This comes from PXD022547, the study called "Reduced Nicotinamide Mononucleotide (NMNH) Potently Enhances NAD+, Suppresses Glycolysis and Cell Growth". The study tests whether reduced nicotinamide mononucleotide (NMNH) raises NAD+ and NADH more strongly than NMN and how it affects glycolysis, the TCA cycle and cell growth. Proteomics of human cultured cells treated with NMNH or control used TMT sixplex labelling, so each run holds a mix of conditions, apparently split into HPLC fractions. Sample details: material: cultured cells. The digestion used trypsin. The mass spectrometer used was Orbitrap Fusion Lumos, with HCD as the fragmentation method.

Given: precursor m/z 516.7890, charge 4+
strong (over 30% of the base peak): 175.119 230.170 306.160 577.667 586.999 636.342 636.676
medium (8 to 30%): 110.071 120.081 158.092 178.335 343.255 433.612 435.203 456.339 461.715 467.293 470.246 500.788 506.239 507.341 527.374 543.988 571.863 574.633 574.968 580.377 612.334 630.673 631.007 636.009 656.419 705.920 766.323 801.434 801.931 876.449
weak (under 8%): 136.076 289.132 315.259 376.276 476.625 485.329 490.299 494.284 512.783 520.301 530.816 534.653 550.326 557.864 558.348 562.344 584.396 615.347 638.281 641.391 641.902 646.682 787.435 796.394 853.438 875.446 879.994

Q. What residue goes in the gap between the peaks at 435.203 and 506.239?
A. That is a gap of 71.036, so it matches alanine (A) (residue mass 71.037).

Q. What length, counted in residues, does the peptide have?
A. Residues: 13.

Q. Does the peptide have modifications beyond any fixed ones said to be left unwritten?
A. Yes, it carries a TMT 6/10/11-plex tag on the N-terminus and a TMT 6/10/11-plex tag on K5.

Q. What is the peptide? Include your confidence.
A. [TMT6plex]-LLAEK[TMT6plex]EREMAEMR
P(correct): 0.99
Alternative assignments: -

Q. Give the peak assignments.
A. y1-NH3 at 158.092, y1 at 175.119, cleaved tag at 230.170, y2-NH3 at 289.132, y2 at 306.160, a1 at 315.259, b1 at 343.255, b7+++ at 433.612, y3 at 435.203, b2 at 456.339, y7++ at 461.715, y9+++ at 470.246, b8+++ at 476.625, y4 at 506.239, b5++ at 507.341, b9+++ at 520.301, b3 at 527.374, b10+++ at 543.988, internal AEK[TMT6plex] at 558.348, b6++ at 571.863, y12+++ at 574.633, y12+++ 13C at 574.968, b11+++ at 586.999, b12+++ at 630.673, b12+++ 13C at 631.007, b4 at 656.419, b8-NH3++ at 705.920, y6 at 766.323, y11-NH3++ at 796.394, b11++ at 879.994

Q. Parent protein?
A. Prelamin-A/C (LMNA, P02545), residues 337 to 349.

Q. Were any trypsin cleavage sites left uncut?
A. The sequence shows 2: after K5 and R7.